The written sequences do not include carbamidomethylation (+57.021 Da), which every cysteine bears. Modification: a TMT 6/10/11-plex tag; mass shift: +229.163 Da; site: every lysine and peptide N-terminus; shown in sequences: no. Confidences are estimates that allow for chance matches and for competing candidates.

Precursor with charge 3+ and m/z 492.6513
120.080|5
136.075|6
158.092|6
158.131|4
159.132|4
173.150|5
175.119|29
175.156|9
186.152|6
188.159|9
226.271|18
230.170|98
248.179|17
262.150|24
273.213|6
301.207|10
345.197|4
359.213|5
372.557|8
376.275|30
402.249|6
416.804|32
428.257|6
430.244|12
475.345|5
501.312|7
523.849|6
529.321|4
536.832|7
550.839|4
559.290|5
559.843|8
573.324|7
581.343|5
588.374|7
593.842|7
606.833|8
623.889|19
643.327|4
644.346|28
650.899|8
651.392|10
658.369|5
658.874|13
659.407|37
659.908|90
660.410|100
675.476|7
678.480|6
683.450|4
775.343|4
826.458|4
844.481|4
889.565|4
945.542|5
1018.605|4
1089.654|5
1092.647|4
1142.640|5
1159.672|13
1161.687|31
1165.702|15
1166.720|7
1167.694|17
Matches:
  AEVDKVK [high, 99%]
Formula: C58[13C]12H121N12[15N]3O18
Precursor mass error: -0.5 ppm
Matched intensity: 29%
Backbone bonds with an ion: 6 of 6
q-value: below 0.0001
Organism: Homo sapiens
Observed mass: 1474.932 Da
Order not fixed by the main ion series: none
Interpreted peaks:
120.080|5 [none]
136.075|6 [none]
158.092|6 [none]
158.131|4 [none]
159.132|4 [none]
173.150|5 [none]
175.119|29 [none]
175.156|9 [none]
186.152|6 [none]
188.159|9 [none]
226.271|18 [none]
230.170|98 [tag ion]
248.179|17 [none]
262.150|24 [none]
273.213|6 [a1]
301.207|10 [b1]
345.197|4 [none]
359.213|5 [none]
372.557|8 [none]
376.275|30 [y1]
402.249|6 [a2]
416.804|32 [y3^2]
428.257|6 [none]
430.244|12 [b2]
475.345|5 [y2]
501.312|7 [b5^2]
523.849|6 [y5^2]
529.321|4 [b3]
536.832|7 [none]
550.839|4 [b6^2]
559.290|5 [none]
559.843|8 [none]
573.324|7 [none]
581.343|5 [none]
588.374|7 [y6^2]
593.842|7 [none]
606.833|8 [none]
623.889|19 [none]
643.327|4 [none]
644.346|28 [b4]
650.899|8 [none]
651.392|10 [none]
658.369|5 [none]
658.874|13 [none]
659.407|37 [none]
659.908|90 [none]
660.410|100 [none]
675.476|7 [none]
678.480|6 [none]
683.450|4 [none]
775.343|4 [none]
826.458|4 [none]
844.481|4 [none]
889.565|4 [none]
945.542|5 [none]
1018.605|4 [none]
1089.654|5 [none]
1092.647|4 [none]
1142.640|5 [none]
1159.672|13 [none]
1161.687|31 [none]
1165.702|15 [none]
1166.720|7 [none]
1167.694|17 [none]

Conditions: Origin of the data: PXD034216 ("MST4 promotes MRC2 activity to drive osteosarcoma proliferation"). Organism: Homo sapiens. Sample details: strain: SaOS-2; material: osteosarcoma cells; tmt mix: MST4 overexpression and empty vector control, three replicates each. enzyme=trypsin. MS2 spectra: HCD, acquired on Orbitrap Fusion.